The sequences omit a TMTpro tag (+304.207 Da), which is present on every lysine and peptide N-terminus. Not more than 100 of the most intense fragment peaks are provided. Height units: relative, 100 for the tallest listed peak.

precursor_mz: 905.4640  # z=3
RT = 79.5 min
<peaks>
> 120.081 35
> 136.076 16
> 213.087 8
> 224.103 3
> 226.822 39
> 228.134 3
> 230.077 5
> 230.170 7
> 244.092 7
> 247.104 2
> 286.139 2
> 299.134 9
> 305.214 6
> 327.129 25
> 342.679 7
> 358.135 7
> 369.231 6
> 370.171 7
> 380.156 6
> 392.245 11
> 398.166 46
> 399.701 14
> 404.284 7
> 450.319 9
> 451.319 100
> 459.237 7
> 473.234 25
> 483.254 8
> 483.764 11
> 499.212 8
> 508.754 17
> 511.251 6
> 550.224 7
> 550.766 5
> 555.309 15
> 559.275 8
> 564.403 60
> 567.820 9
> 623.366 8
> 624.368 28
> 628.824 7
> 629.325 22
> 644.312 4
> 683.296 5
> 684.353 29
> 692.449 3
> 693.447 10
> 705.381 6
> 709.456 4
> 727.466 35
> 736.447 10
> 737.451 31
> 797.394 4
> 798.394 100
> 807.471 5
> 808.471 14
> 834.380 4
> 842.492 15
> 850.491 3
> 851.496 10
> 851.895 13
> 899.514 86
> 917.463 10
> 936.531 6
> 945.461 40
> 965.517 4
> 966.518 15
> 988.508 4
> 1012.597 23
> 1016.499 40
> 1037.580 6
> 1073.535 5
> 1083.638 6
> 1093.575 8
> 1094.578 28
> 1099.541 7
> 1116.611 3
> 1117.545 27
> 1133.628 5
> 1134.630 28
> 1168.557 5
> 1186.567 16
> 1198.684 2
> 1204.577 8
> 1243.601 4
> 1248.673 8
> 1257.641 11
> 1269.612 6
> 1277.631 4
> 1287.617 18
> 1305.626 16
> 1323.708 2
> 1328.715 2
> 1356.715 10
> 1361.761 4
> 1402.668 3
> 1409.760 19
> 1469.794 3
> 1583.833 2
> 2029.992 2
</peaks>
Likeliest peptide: SYENFATSTPDNAIGDYLK
Reliability: firm
Alternative assignments: n/a
Mods: only the fixed ones; Error: -1.1 ppm; Backbone bonds with an ion: 17 of 18; Taxon: Bdellovibrio bacteriovorus
Fragment annotation: y1 451.319, y2 564.403, y3 727.466, y4 842.492, y5 899.514, y6 1012.597, y7 1083.638, y10 1409.760, y10²⁺ 705.381, b1 392.245, b2 555.309, b3 684.353, b4 798.394, b5 945.461, b6 1016.499, b7 1117.545, b8 1204.577, b9 1305.626, b10 1402.668, y3-H2O 709.456, b7-H2O 1099.541, b8-H2O 1186.567, b9-H2O 1287.617, a5 917.463, a6 988.508, a9 1277.631, internal PD 213.087, internal DN 230.077, internal EN 244.092, internal STP 286.139, internal PDN 327.129, internal PDNA 398.166, internal PDNAI 511.251, immonium F 120.081, immonium Y 136.076, whole tag 305.214

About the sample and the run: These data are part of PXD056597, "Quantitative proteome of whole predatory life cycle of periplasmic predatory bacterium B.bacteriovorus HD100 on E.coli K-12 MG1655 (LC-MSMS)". This one is from Bdellovibrio bacteriovorus HD100. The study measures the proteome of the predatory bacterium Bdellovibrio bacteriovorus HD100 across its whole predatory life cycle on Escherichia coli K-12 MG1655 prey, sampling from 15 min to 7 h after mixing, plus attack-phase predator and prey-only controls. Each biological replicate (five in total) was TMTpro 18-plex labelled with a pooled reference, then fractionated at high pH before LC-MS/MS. Digestion protease: trypsin. The peptides were measured on Orbitrap Fusion Lumos.